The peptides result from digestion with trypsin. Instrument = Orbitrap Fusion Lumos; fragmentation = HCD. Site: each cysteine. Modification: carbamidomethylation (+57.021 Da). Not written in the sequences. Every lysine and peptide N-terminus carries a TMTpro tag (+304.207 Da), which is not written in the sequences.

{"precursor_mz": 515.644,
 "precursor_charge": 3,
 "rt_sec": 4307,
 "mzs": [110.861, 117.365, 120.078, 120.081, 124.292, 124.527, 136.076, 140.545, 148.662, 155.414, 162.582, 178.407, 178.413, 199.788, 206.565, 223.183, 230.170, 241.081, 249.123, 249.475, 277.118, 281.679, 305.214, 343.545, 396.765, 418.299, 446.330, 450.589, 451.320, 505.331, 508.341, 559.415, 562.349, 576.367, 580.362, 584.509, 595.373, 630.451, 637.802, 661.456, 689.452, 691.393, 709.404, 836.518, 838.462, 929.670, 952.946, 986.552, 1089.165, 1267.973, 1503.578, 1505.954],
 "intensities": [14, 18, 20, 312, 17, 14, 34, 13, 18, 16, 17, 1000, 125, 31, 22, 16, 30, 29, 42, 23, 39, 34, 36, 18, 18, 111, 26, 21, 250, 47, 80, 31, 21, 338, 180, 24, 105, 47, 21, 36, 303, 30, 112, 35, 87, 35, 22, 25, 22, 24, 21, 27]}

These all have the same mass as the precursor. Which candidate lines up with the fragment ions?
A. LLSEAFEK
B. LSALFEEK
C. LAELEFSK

LSALFEEK, listed as B. The matched b and y ions number 3 for A, 8 for B and 2 for C.

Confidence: confident
Identified fragments: 451.32 y1 | 580.36 y2 | 709.40 y3 | 418.30 b1 | 505.33 b2 | 576.37 b3 | 689.45 b4 | 836.52 b5 | 562.35 y2-H2O | 281.68 y2-H2O^2 | 691.39 y3-H2O | 838.46 y4-H2O | 661.46 a4 | 249.12 FE-CO internal | 277.12 FE internal | 120.08 immonium F | 305.21 intact tag